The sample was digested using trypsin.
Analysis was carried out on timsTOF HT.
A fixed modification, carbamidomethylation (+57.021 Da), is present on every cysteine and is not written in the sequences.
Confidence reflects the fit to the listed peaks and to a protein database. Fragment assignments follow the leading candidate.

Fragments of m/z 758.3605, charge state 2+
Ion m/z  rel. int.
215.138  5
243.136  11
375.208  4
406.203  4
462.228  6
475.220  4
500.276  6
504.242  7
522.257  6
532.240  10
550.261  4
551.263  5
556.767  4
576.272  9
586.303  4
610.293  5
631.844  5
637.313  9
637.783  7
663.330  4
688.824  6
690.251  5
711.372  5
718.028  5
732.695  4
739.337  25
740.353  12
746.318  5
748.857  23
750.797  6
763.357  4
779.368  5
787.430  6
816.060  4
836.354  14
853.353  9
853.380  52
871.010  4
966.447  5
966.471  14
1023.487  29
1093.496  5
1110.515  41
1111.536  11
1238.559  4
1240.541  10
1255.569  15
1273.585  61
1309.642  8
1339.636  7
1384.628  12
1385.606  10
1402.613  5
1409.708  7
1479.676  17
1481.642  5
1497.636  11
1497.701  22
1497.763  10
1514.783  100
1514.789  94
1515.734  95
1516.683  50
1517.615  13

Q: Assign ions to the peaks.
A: 462.228 [y4] | 576.272 [y5] | 739.337 [y6] | 853.380 [y7] | 966.471 [y8] | 1023.487 [y9] | 1110.515 [y10] | 1273.585 [y11] | 1402.613 [y12] | 243.136 [b2] | 406.203 [b3] | 550.261 [b5] | 663.330 [b6] | 1255.569 [b11] | 836.354 [y7-17] | 1093.496 [y10-17] | 1384.628 [y12-18] | 1385.606 [y12-17] | 475.220 [b4-18] | 532.240 [b5-18] | 215.138 [a2] | 522.257 [a5]

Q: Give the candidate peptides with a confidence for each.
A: IEYSGINYNSNNK - 99%

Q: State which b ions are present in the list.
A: b2, b3, b5, b6 and b11.

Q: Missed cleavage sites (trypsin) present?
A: No missed cleavages.

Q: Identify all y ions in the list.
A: y4, y5, y6, y7, y8, y9, y10, y11 and y12.